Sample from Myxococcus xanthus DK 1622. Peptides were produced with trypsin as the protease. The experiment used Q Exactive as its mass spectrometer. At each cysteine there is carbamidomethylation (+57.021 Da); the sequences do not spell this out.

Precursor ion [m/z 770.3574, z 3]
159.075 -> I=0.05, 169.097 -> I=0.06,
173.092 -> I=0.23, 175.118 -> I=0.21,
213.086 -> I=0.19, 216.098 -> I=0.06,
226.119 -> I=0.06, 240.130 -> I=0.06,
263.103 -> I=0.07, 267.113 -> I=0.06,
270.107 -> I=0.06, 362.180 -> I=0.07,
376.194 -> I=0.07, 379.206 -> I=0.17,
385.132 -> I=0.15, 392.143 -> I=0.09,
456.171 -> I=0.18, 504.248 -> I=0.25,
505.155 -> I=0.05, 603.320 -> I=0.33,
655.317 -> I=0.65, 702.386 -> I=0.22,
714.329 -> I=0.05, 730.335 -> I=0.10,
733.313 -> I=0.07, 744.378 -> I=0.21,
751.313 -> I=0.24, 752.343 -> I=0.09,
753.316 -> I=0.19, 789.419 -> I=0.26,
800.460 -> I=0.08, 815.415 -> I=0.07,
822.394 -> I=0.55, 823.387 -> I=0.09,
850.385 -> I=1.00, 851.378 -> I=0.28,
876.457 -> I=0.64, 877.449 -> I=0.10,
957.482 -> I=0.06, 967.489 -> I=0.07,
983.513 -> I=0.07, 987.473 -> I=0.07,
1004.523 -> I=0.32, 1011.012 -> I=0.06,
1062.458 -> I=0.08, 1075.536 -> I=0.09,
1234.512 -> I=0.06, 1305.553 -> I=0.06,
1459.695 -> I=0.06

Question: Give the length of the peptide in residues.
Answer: Residues: 22.

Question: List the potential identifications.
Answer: CRFEASVPDGN[+0.9840]AQSSVVQSGGR
Posterior probability: 95%

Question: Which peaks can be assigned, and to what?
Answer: 175.118 = y_1, 376.194 = y_4, 504.248 = y_5, 603.320 = y_6, 702.386 = y_7, 789.419 = y_8, 876.457 = y_9, 1004.523 = y_10, 1075.536 = y_11, 1459.695 = y_15, 730.335 = y_15++, 823.387 = y_17++, 159.075 = b_2++, 751.313 = b_6, 850.385 = b_7, 1062.458 = b_9, 1234.512 = b_11, 1305.553 = b_12, 987.473 = y_10-NH3, 733.313 = b_6-H2O, 822.394 = a_7, 213.086 = internal PD, 216.098 = internal QS, 270.107 = internal PDG, 385.132 = internal PDGN[+0.9840], 456.171 = internal PDGN[+0.9840]A

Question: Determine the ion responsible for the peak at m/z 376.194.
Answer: The peak at m/z 376.194 is the ion y_4, which here means the last 4 residues (SGGR), charge 1+.